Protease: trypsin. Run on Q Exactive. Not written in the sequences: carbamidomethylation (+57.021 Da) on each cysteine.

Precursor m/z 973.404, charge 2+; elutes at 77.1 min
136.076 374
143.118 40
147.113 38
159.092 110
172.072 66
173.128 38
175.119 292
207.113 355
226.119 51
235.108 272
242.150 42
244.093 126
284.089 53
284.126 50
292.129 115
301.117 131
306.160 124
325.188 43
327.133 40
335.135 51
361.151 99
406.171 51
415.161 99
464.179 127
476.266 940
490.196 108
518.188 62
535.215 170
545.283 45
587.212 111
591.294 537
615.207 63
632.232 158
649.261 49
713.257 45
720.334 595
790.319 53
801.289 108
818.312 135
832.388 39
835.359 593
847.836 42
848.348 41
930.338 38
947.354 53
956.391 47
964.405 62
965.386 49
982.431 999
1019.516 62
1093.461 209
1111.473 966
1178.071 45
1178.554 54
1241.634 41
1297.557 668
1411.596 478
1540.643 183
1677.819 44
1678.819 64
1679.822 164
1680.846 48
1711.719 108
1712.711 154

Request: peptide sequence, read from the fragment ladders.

The neutral mass calculated from the precursor m/z 973.404 and charge 2+ is 1944.793 Da.

y series, read from the C-terminus, starting from water plus a proton (19.018):
y1 175.119: +156.101 = R
y2 306.160: +131.041 = M
y4 476.266: +170.106 = a gap consistent with A + V, or G + L/I
y5 591.294: +115.028 = D
y6 720.334: +129.040 = E
y7 835.359: +115.025 = D
y8 982.431: +147.072 = F
y9 1111.473: +129.042 = E
y10 1297.557: +186.084 = W
y11 1411.596: +114.039 = N
y12 1540.643: +129.047 = E
y14 1711.719: +171.076 = a gap consistent with G + N
Mass difference, last y ion to MH+: 234.08 = a gap consistent with A + Y, or F + S, or M(+15.99) + S

Take a proton (1.007) as the start and read the b series from the N-terminus:
b2 235.108: +234.101 = a gap consistent with A + Y, or F + S, or H + P
b3 292.129: +57.021 = G
b4 406.171: +114.042 = N
b5 535.215: +129.044 = E
b6 649.261: +114.046 = N

Result: <gap 234.101>GNENWEFDED<gap 170.106>MR, incomplete where a mass is shown.

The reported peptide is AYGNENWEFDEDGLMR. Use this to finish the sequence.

- AY: calculated 234.100, observed 234.101
- GL: calculated 170.106, observed 170.106
Calculated mass 1944.795 Da; observed 1944.793 Da.

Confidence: secure, 99%
Ions assigned: imm Y = 136.08, imm W = 159.09, GN internal = 172.07, y1 = 175.12, a2 = 207.11, b2 = 235.11, NE internal = 244.09, b3 = 292.13, GNE internal = 301.12, y2 = 306.16, YGN internal = 335.14, b4 = 406.17, YGNE internal = 464.18, y4 = 476.27, b5-NH3 = 518.19, b5 = 535.22, y5 = 591.29, b6-NH3 = 632.23, b6 = 649.26, y6 = 720.33, b7-NH3 = 818.31, y7 = 835.36, y14-NH3²⁺ = 847.84, b8-NH3 = 947.35, precursor-H2O²⁺ = 964.41, y8 = 982.43, y9-H2O = 1093.46, y9 = 1111.47, y10 = 1297.56, y11 = 1411.60, y12 = 1540.64, y14 = 1711.72, y14 isotope = 1712.71